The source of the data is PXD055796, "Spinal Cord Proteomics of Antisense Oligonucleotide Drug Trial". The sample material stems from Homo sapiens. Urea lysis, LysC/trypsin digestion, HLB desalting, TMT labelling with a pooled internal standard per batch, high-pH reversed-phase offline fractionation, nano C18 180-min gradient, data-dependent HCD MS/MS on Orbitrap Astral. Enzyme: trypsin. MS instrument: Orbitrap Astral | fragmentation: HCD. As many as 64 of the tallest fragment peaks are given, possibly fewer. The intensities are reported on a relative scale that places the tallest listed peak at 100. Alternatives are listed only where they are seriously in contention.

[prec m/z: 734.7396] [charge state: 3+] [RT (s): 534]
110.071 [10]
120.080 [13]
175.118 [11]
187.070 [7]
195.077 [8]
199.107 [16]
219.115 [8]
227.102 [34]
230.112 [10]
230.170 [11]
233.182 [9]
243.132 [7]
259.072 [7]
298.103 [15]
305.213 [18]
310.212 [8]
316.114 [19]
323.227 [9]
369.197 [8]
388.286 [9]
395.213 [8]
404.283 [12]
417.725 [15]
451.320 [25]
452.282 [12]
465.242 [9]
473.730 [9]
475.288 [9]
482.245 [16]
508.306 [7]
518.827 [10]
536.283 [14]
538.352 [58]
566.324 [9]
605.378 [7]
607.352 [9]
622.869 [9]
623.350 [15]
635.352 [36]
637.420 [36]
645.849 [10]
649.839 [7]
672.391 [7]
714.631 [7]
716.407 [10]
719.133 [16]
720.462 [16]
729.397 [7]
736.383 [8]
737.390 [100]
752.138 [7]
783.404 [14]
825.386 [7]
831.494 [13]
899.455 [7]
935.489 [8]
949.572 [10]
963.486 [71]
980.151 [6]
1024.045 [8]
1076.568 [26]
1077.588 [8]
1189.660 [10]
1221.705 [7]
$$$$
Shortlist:
1. [+304.2071]-FGGGNPELLTQM[+15.9949]VSK[+304.2071] [high, 99%]
Modifications: a TMTpro tag on the N-terminus, oxidation on M12 and a TMTpro tag on K15; Monoisotopic mass: 2201.2011 Da; Precursor error: -1.9 ppm; Bonds covered: 10 of 14; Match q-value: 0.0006; Protein: Trifunctional enzyme subunit alpha, mitochondrial (HADHA, P40939); Location: 611-625; Order not shown by the fragments: P6-E7, T10-M12
Labelled peaks:
* 120.080 = imm F
* 199.107 = PE-CO internal
* 227.102 = PE internal
* 230.112 = TQ internal
* 243.132 = EL internal
* 305.213 = cleaved tag
* 310.212 = y3-H2O++
* 451.320 = y1
* 452.282 = b1
* 538.352 = y2
* 566.324 = b3
* 623.350 = b4
* 637.420 = y3
* 720.462 = y4-CH4SO
* 737.390 = b5
* 935.489 = a7
* 963.486 = b7
* 1076.568 = b8
* 1189.660 = b9